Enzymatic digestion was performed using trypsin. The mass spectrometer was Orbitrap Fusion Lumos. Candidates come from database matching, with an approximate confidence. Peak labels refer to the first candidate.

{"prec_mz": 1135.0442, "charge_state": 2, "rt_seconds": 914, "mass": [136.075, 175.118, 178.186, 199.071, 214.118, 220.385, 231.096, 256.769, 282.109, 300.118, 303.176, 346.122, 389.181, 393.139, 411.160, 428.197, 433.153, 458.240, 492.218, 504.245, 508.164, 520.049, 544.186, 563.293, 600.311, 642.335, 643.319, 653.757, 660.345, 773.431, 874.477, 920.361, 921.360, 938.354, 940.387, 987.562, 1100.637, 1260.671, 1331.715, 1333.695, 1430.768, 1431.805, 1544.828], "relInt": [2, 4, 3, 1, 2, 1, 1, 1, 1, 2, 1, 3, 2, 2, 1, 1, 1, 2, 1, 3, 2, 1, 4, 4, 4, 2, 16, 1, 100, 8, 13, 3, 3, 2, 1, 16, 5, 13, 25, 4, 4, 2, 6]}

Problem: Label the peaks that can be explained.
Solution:
y1	175.118
y2	303.176
y4	563.293
y5	660.345
y6	773.431
y7	874.477
y8	987.562
y9	1100.637
y10	1260.671
y11	1331.715
y12	1430.768
y13	1544.828
y5-NH3	643.319
b2-H2O	199.071
b3-H2O	300.118
b5-H2O	544.186
b8-H2O	920.361
b8-NH3	921.360
internal-NV	214.118
internal-TE	231.096
internal-TED	346.122
internal-PYQ	389.181
internal-DYN	393.139
internal-STED	433.153
internal-AC[Carbamidomethyl]IL	458.240
imm(Y)	136.075

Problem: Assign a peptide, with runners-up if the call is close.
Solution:
1. ESTEDYNVAC[Carbamidomethyl]ILTLPPYQR: secure

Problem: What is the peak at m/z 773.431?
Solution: m/z 773.431, ion y6, the last 6 residues (LPPYQR), charge 1+.

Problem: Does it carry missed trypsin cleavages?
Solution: Zero missed sites.

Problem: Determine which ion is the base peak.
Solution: m/z 660.345 represents y5, namely the last 5 residues (PPYQR), charge 1+.